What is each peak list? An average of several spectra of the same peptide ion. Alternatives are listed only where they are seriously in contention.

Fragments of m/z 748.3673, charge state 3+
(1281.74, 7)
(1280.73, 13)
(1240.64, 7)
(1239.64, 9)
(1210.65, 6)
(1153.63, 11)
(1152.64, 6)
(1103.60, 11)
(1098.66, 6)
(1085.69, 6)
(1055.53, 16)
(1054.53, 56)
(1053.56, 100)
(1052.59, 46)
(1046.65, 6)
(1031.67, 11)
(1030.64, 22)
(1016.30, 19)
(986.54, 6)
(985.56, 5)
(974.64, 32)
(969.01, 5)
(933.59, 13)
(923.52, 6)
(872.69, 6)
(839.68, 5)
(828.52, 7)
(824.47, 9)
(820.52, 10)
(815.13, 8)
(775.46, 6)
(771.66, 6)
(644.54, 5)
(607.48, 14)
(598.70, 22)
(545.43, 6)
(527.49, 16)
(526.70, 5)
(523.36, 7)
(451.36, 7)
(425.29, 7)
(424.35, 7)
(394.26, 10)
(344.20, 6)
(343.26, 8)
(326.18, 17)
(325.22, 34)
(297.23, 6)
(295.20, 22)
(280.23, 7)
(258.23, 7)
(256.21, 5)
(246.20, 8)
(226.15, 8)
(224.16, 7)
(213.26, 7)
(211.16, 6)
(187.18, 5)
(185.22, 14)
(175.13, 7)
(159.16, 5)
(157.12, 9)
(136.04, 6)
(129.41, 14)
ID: SLDHIHEEHDPSAMVSLGLR
Probability: 0.90
Theoretical neutral mass: 2242.0801 Da
Order not shown by the fragments: S1-I5, H6-H9, S12-A13, S16-L19
Ion assignments: 157.12 -> y1-18, 175.13 -> y1, 545.43 -> y5, 598.70 -> b10-18^2+ or b10-17^2+, 607.48 -> b10^2+, 644.54 -> y6, 775.46 -> y7, 828.52 -> y8-18, 839.68 -> y15^2+, 933.59 -> y9, 1030.64 -> y10, 1031.67 -> y10 isotope, 1098.66 -> b9

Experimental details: Derived from Zea mays. Method used for fragmentation: HCD. Low-resolution MS/MS; allow 0.5 m/z on fragment masses.